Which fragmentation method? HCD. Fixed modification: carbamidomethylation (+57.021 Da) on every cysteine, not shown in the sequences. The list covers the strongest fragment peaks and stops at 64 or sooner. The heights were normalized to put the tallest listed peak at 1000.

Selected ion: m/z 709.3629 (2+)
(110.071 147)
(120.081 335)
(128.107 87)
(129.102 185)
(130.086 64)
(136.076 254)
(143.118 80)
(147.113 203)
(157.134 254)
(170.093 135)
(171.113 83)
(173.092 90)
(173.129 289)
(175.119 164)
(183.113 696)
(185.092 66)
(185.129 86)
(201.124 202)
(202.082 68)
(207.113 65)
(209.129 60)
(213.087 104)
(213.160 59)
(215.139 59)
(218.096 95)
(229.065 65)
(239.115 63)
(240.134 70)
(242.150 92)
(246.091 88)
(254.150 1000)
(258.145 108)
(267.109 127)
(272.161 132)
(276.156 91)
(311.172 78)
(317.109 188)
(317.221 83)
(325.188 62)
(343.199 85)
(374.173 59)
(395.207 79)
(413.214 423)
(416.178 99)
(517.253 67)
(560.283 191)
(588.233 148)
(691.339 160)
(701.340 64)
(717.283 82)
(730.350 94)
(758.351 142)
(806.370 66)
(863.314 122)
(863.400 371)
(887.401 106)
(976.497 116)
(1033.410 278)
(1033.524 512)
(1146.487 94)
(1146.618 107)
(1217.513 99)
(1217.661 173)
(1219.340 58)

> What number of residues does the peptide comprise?
The peptide is 13 residues long.

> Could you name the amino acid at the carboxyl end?
The residue is lysine (K).

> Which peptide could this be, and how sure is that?
VTAIGIGDMFHEK
Confidence: 99%

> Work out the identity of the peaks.
147.113: y1; 276.156: y2; 413.214: y3; 560.283: y4; 201.124: b2; 272.161: b3; 129.102: y1-H2O; 130.086: y1-NH3; 258.145: y2-H2O; 395.207: y3-H2O; 183.113: b2-H2O; 254.150: b3-H2O; 173.129: a2; 242.150: int(AIG); 343.199: int(TAIG); 416.178: int(MFH); 110.071: imm. H; 120.081: imm. F

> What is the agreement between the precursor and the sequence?
Error +2.9 ppm vs. calculated m/z 709.3608.

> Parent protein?
Collagen alpha-2(VI) chain (COL6A2, P12110), residues 754 to 766.

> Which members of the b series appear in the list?
b2 and b3.